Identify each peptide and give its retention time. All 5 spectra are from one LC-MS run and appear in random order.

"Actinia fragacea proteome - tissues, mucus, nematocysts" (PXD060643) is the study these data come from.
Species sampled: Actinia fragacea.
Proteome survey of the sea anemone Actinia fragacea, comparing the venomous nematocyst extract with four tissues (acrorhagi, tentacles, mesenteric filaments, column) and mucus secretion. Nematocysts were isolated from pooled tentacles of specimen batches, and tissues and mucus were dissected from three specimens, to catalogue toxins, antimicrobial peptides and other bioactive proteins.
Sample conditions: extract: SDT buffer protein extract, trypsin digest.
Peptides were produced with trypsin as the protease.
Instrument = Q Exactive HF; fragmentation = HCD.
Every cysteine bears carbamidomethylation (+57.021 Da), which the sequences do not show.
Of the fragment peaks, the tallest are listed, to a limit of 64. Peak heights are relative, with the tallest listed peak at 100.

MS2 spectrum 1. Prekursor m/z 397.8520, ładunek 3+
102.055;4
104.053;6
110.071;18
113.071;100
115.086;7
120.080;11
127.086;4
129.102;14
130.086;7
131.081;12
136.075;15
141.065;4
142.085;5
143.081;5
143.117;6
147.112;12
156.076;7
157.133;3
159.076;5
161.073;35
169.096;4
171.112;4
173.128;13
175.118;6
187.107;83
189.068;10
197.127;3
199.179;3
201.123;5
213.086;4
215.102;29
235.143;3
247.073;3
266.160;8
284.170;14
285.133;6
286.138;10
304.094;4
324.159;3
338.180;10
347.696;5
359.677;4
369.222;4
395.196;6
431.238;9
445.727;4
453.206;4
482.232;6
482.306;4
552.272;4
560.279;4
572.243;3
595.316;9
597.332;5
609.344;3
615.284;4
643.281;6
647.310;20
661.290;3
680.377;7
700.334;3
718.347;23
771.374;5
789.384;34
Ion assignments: y1 (147.112); y2 (284.170); y3 (431.238); y4 (560.279); y5 (647.310); y5^2 (324.159); y6 (718.347); y6^2 (359.677); y7 (789.384); y7^2 (395.196); b2 (189.068); b3 (304.094); y1-H2O (129.102); y1-NH3 (130.086); y2-H2O (266.160); y6-H2O (700.334); y7-H2O (771.374); a2 (161.073); internal-DVA (286.138); imm(E) (102.055); imm(M) (104.053); imm(H) (110.071); imm(F) (120.080)
Top hit: GMDVAASEFHK
P(correct): 99%
tR = 24.1 min

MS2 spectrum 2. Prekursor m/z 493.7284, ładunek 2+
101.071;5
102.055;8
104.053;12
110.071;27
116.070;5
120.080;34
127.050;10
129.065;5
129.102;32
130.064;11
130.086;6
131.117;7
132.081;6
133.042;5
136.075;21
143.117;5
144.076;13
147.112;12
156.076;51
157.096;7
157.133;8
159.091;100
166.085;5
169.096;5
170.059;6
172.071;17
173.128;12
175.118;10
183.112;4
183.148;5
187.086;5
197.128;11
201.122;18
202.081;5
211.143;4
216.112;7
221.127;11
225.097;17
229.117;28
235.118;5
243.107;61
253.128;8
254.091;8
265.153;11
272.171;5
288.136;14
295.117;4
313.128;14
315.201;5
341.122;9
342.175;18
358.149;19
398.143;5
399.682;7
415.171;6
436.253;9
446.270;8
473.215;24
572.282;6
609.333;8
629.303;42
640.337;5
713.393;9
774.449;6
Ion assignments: y1 (156.076); y2 (243.107); y3 (342.175); y4 (473.215); y5 (572.282); y6 (629.303); b2 (172.071); b3 (358.149); b4 (415.171); y2-H2O (225.097); b3-NH3 (341.122); b4-NH3 (398.143); a2 (144.076); internal-GV-CO (129.102); internal-GV (157.096); internal-GVM (288.136); imm(M) (104.053); imm(H) (110.071); imm(W) (159.091)
Top hit: NGWGVMVSH
P(correct): 99%
tR = 37.9 min

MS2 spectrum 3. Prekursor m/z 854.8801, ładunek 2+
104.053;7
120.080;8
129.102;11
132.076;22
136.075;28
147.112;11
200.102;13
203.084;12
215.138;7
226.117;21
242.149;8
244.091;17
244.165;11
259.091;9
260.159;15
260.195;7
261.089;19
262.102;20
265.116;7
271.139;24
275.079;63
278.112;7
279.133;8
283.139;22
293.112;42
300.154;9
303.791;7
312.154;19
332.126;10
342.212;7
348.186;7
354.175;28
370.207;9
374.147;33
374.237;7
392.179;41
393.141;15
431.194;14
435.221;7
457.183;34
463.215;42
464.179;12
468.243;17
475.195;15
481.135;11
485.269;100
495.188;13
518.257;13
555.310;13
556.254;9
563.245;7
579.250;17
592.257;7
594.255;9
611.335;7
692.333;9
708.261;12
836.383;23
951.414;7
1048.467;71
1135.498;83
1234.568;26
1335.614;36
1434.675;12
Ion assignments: y1 (147.112); y4 (348.186); y6 (579.250); y7 (692.333); y9 (836.383); y10 (951.414); y11 (1048.467); y12 (1135.498); y13 (1234.568); y14 (1335.614); y15 (1434.675); b2 (275.079); b3 (374.147); b4 (475.195); y1-H2O (129.102); b4-H2O (457.183); b5-H2O (556.254)
Top hit: NCVTVSPDGSLCASGGK
P(correct): 99%
tR = 30.0 min

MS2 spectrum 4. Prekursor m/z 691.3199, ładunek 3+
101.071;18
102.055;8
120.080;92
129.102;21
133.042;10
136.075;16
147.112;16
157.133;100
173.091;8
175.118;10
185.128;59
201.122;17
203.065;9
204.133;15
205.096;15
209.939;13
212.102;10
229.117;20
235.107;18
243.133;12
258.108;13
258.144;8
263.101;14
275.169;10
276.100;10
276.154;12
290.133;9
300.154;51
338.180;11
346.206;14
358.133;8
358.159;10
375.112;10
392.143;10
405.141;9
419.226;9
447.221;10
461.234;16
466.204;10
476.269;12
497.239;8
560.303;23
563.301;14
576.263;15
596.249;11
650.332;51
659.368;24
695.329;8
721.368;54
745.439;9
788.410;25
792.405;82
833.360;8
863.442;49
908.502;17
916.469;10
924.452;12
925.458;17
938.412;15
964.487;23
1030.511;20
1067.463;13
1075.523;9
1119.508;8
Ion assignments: y1 (147.112); y2 (276.154); y4 (476.269); y5 (563.301); y6 (650.332); y7 (721.368); y8 (792.405); y9 (863.442); y10 (964.487); b2 (185.128); b3 (300.154); b4 (447.221); b5 (576.263); b7 (833.360); y1-H2O (129.102); y2-H2O (258.144); y11-NH3 (1075.523); a2 (157.133); a4 (419.226); internal-TA (173.091); internal-SL (201.122); internal-LD (229.117); internal-DF-CO (235.107); internal-LE (243.133); internal-EQ (258.108); internal-DF (263.101); internal-M(ox)Q (276.100); internal-DFE (392.143); internal-QEM(ox) (405.141); imm(Q) (101.071); imm(E) (102.055); imm(F) (120.080)
Top hit: ALDFEQEM(ox)QTAAASSSLEK
P(correct): 99%
tR = 45.2 min

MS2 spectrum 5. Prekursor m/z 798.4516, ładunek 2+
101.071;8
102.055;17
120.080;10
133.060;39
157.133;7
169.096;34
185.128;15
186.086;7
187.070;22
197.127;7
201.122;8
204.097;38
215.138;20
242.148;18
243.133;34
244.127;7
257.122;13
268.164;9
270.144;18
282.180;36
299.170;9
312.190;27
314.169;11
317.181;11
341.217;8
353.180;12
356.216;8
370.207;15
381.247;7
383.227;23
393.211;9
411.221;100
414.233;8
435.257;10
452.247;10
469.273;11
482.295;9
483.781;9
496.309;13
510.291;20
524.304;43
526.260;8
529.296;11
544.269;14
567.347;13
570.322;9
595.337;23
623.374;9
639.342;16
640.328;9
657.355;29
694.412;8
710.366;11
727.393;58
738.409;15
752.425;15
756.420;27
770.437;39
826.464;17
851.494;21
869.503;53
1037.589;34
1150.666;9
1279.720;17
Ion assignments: y1 (133.060); y2 (204.097); y3 (317.181); y7 (727.393); y8 (826.464); b2 (201.122); b5 (529.296); b6 (657.355); b7 (770.437); b8 (869.503); b10 (1037.589); b12 (1279.720); y2-H2O (186.086); y2-NH3 (187.070); y3-H2O (299.170); y7-NH3 (710.366); b3-H2O (270.144); b4-H2O (383.227); b6-H2O (639.342); b6-NH3 (640.328); b7-H2O (752.425); b8-H2O (851.494); internal-AL-CO (157.133); internal-PA (169.096); internal-AL (185.128); internal-VP (197.127); internal-LE-CO (215.138); internal-IQ (242.148); internal-LE (243.133); internal-QQ (257.122); internal-VPA (268.164); internal-PAL (282.180); internal-ALE (314.169); internal-QIV (341.217); internal-LEL (356.216); internal-IQQ (370.207); internal-IVPA (381.247); internal-PALE (411.221); internal-QQIV (469.273); internal-PALEL (524.304); imm(Q) (101.071); imm(E) (102.055)
Top hit: ISSIQQIVPALELAN
P(correct): 99%
tR = 75.5 min